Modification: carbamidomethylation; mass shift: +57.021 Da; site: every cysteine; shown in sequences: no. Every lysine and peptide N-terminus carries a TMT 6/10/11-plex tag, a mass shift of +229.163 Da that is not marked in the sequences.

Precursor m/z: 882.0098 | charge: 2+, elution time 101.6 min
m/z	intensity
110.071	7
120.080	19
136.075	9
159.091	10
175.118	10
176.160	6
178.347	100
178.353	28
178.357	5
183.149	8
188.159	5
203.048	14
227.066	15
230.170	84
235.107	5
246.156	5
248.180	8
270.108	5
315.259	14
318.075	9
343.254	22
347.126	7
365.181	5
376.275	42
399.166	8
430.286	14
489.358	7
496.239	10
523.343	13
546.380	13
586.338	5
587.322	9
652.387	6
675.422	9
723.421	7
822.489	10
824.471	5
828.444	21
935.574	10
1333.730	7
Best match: ISPWDLFEGLK
Probability correct: 99%
PTMs: only the fixed ones; Calculated monoisotopic mass: 1762.0071 Da; Mass error: -1.2 ppm; Intensity explained: 49%; Protein match: Mediator of RNA polymerase II transcription subunit 12 (MED12, Q93074); Residues: 1685-1695; Species: Homo sapiens; Measured neutral mass: 1762.005 Da; Order not fixed by the main ion series: P3-D5
Peak labels: 376.28 y1, 489.36 y2, 546.38 y3, 675.42 y4, 822.49 y5, 935.57 y6, 1333.73 y9, 343.25 b1, 430.29 b2, 828.44 b5, 315.26 a1, 399.17 int(PWD), 120.08 F immonium, 159.09 W immonium, 230.17 whole tag

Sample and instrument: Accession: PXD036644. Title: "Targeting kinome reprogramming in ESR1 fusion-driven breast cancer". Species listed for the study: Homo sapiens and Mus musculus. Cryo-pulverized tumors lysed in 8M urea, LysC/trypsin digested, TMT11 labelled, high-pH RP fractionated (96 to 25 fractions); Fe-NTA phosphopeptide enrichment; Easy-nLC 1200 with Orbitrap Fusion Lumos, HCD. Conditions of this sample: material: patient-derived xenograft tumor; clinical group: ER-positive breast cancer; fraction: 04. The peptides result from digestion with trypsin. Ions fragmented via HCD.